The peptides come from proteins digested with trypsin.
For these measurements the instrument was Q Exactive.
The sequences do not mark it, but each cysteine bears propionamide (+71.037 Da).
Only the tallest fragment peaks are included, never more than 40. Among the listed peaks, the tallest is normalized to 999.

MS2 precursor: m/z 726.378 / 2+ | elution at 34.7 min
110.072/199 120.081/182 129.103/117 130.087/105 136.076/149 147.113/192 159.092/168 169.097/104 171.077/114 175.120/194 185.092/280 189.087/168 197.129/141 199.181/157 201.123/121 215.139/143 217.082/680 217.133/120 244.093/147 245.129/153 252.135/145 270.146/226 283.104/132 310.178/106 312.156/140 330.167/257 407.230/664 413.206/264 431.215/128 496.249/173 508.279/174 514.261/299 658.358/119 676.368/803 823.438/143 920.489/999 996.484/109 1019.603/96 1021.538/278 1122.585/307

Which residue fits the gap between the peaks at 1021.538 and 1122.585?
The residue matching the gap of 101.047 is threonine (T), residue mass 101.048.

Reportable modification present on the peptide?
Negative.

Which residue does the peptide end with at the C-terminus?
Lysine, i.e. K.

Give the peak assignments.
y_1 +K = 147.113, y_2 +Y = 310.178, y_3 +P = 407.230, y_4 +T = 508.279, y_6 +PA = 676.368, y_7 +F = 823.438, y_8 +P = 920.489, y_9 +T = 1021.538, y_10 +T = 1122.585, b_2 +TD = 217.082, b_3 +I = 330.167, b_4 +T = 431.215, y_1-H2O = 129.103, y_1-NH3 = 130.087, y_6-H2O = 658.358, b_3-H2O = 312.156, b_4-H2O = 413.206, a_2 = 189.087, int. PA = 169.097, int. IT-H2O = 197.129, int. IT = 215.139, int. PF-CO = 217.133, int. PF = 245.129, int. PAT-H2O = 252.135, int. PAT = 270.146, immonium F = 120.081, immonium Y = 136.076

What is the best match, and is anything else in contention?
TDITTPFPATPYK - 99%

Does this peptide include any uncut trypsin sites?
Zero.

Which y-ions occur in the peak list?
y1, y2, y3, y4, y6, y7, y8, y9 and y10.

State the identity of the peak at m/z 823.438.
Peak at m/z 823.438, assigned y_7: the last 7 residues (FPATPYK), charge 1+.